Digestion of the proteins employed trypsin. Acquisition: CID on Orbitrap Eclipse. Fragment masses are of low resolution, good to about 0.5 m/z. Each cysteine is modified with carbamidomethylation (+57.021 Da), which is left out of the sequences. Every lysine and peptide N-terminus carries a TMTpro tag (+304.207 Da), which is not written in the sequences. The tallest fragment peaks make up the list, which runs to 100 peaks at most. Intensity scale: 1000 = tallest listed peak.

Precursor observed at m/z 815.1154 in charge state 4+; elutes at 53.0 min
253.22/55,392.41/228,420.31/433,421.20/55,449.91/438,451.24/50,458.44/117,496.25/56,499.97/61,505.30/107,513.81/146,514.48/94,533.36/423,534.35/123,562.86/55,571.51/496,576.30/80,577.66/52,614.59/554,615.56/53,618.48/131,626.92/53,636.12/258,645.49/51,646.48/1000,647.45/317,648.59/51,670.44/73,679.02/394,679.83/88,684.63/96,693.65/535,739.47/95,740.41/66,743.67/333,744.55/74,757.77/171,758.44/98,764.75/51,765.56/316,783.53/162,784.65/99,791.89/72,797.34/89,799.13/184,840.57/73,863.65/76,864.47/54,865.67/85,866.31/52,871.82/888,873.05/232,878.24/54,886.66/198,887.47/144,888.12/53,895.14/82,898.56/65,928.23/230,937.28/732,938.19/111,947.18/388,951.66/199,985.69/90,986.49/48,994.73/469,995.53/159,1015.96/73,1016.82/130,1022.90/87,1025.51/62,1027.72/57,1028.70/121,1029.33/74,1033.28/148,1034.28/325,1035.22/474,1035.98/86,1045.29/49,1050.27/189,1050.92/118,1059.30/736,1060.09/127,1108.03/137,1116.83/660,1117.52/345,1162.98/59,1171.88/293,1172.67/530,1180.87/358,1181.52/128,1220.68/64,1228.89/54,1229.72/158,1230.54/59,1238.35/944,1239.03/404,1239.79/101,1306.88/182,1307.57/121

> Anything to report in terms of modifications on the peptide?
No, there is none to report.

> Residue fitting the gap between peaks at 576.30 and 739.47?
The step is 163.17; tyrosine (Y) has residue mass 163.06 and matches it.

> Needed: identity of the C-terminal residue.
Arginine, written R.

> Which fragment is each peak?
646.48 [b3]; 1238.35 [y21 2+]; 1059.30 [y18 2+]; 937.28 [y16 2+]; 1116.83 [y19 2+]; 614.59 [y11 2+]; 693.65 [b9 2+]; 571.51 [b7 2+]; 994.73 [y17 2+]; 449.91 [b5 2+]; 420.31 [b1]; 533.36 [b2]; 679.02 [y12 2+]; 947.18 [y24 3+]; 1180.87 [y20 2+]; 743.67 [y13 2+]; 647.45 [b3 isotope]; 765.56 [b4-H2O]; 636.12 [b8 2+]; 392.41 [b4 2+ or a1]; 951.66 [b13 2+]; 886.66 [y8 or b12 2+]; 799.13 [y14-H2O 2+]; 1306.88 [y22 2+]; 783.53 [b4]; 513.81 [b6 2+]; 618.48 [a3]; 534.35 [b2 isotope]; 1028.70 [b24 3+]; 505.30 [y5]; 784.65 [b4 isotope]; 739.47 [y7]; 985.69 [b23 3+ or y17-H2O 2+]; 576.30 [y6]; 1015.96 [b14 2+]; 898.56 [b5]; 1025.51 [y9-NH3]; 253.22 [y5 2+]; 421.20 [b1 isotope]

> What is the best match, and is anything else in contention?
DLIHDQDEDEEEEEGQRFYAGGSER (secure, 99%)

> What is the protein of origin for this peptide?
NSFL1 cofactor p47 (NSFL1C, Q9UNZ2), residues 77 to 101.

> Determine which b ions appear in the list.
b1, b2, b3, b4, b5, b6, b7, b8, b9, b13, b14 and b24.